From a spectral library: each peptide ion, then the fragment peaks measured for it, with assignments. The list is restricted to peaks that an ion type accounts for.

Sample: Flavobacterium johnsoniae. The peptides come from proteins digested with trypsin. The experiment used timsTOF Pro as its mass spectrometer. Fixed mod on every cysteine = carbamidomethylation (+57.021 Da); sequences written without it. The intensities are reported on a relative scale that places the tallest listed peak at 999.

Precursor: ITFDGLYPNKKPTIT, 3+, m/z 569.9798
320.126 92 int(FDG)
340.196 132 int(PNK)
431.251 113 y4
449.769 69 y8^2+
468.296 92 int(PNKK)
531.300 88 y9^2+
534.259 103 b5
559.338 73 y5
607.844 72 y11-NH3^2+
687.880 55 b12^2+
729.897 52 b13-NH3^2+
738.408 55 b13^2+
789.428 117 y14-NH3^2+
797.925 560 y14^2+
898.539 411 y8
1346.731 558 y12
1493.795 855 y13
1594.855 999 y14
Confidence: 0.99

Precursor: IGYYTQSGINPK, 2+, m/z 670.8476
258.146 158 int(SGI)
358.204 193 y3
528.316 519 y5
576.791 258 y10-H2O^2+
577.286 408 y10-NH3^2+
615.348 392 y6
743.401 383 y7
844.453 999 y8
870.404 122 b8
1007.524 403 y9
1170.575 97 y10
1227.598 304 y11
Confidence: 0.99

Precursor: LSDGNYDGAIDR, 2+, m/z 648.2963
287.097 91 int(DGN)
374.129 185 int(SDGN)
403.231 327 y3
470.192 187 b5-NH3
531.285 622 y5
539.238 150 y10-H2O^2+
539.720 134 y10-NH3^2+
582.748 132 y11-H2O^2+
629.288 172 y6-NH3
633.254 153 b6-NH3
639.794 91 precursor-NH3^2+
646.319 999 y6
747.292 81 b7-H2O
765.307 100 b7
809.387 519 y7
923.421 165 y8
980.449 412 y9
1095.466 367 y10
1121.477 91 b11
1182.498 307 y11
Confidence: 0.99

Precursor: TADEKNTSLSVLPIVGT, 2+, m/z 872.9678
258.143 57 y3-H2O
389.243 52 y4
468.279 85 y5-H2O
486.290 999 y5
573.787 272 b11^2+
581.365 64 y6-H2O
599.371 468 y6
630.335 153 b12^2+
669.838 47 b13-H2O^2+
760.344 190 b7
784.919 94 b15^2+
813.439 61 b16^2+
960.454 101 b9
1047.506 93 b10
1128.548 392 b11-H2O
1146.566 296 b11
1242.629 69 b12-NH3
1259.648 640 b12
1356.700 207 b13
1469.801 200 b14
Confidence: 0.99